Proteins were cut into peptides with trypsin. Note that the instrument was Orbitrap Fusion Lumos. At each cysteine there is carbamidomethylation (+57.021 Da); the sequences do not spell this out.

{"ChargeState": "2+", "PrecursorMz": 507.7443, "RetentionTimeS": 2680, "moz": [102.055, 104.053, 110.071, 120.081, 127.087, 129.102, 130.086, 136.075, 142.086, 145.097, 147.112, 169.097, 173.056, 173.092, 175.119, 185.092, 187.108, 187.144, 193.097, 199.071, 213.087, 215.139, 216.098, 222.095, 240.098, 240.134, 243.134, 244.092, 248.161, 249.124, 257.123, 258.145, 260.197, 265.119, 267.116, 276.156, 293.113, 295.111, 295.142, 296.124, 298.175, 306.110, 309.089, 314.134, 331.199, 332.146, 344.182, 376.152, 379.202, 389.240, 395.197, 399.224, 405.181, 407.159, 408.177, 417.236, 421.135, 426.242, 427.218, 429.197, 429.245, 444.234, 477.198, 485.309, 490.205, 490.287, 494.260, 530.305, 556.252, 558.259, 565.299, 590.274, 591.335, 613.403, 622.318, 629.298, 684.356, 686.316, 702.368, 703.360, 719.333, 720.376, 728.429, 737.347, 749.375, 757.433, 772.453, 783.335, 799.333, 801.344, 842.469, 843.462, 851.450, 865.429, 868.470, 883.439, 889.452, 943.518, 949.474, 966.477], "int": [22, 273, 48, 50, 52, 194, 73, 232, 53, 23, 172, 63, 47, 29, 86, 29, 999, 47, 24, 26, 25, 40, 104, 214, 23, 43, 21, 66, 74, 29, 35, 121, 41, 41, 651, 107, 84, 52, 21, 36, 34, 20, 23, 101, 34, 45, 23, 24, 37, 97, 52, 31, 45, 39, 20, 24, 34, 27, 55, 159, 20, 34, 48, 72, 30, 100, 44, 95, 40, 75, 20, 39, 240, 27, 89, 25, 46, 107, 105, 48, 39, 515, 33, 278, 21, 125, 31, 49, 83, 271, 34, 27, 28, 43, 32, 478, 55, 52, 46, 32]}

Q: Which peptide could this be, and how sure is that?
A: MYETTLEK, 0.99

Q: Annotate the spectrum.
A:
267.12 → a2
720.38 → y6
883.44 → y7
104.05 → Imm-M
591.34 → y5
136.08 → Imm-Y
129.10 → y1-18
147.11 → y1
258.15 → y2-18
276.16 → y2
702.37 → y6-18
314.13 → int. ETT-18
490.29 → y4
389.24 → y3
130.09 → y1-17
295.11 → b2
332.15 → int. ETT
865.43 → y7-18
344.18 → int. TLE
102.06 → Imm-E
Probable co-eluting peptide: ATNDKPLQK (2+, m/z 507.78): b2 173.09, y4 485.31, y5 613.40, y6 728.43, y7 842.47, y8 943.52